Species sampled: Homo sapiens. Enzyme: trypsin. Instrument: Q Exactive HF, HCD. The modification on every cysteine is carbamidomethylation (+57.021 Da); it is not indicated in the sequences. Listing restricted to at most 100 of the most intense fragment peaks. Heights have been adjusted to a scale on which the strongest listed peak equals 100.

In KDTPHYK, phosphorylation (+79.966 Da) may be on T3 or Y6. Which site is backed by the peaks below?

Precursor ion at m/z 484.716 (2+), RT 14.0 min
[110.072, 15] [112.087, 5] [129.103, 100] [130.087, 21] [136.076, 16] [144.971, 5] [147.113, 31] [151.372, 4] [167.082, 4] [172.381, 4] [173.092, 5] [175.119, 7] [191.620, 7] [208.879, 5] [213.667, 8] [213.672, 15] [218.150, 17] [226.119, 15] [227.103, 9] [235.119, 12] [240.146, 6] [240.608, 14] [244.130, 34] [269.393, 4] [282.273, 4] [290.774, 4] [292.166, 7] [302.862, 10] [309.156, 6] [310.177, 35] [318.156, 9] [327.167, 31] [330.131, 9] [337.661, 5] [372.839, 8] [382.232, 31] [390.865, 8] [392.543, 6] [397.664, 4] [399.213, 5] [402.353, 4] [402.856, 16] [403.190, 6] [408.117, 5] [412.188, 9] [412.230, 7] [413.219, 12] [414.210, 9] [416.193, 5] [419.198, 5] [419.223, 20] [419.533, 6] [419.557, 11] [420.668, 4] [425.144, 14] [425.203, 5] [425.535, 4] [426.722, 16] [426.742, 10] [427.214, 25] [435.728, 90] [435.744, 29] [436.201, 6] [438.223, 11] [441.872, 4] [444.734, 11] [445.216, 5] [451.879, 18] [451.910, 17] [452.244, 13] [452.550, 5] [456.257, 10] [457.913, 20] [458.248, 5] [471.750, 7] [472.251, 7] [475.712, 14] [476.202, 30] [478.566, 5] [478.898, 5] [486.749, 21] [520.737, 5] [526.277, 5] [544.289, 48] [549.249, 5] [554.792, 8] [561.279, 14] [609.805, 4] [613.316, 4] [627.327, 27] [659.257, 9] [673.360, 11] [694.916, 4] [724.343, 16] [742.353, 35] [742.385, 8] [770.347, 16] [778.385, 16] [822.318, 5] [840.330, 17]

For y2 at 310.177, b3 at 425.144 and y4 at 544.289, T3 gives a match and placement on Y6 gives none. site: T3 | peptide: KDT[Phospho]PHYK.

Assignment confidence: 0.99
Peaks accounted for:
147.113,y1
310.177,y2
544.289,y4
840.330,y6
420.668,y6^2+
244.130,b2
425.144,b3
659.257,b5
330.131,b5^2+
822.318,b6
129.103,y1-H2O
130.087,y1-NH3
292.166,y2-H2O
526.277,y4-H2O
627.327,y5-H3PO4
742.353,y6-H3PO4
226.119,b2-H2O
227.103,b2-NH3
327.167,b3-H3PO4
408.117,b3-NH3
561.279,b5-H3PO4
724.343,b6-H3PO4
435.728,p-H3PO4^2+
475.712,p-H2O^2+
476.202,p-NH3^2+
235.119,int PH
110.072,imm H
136.076,imm Y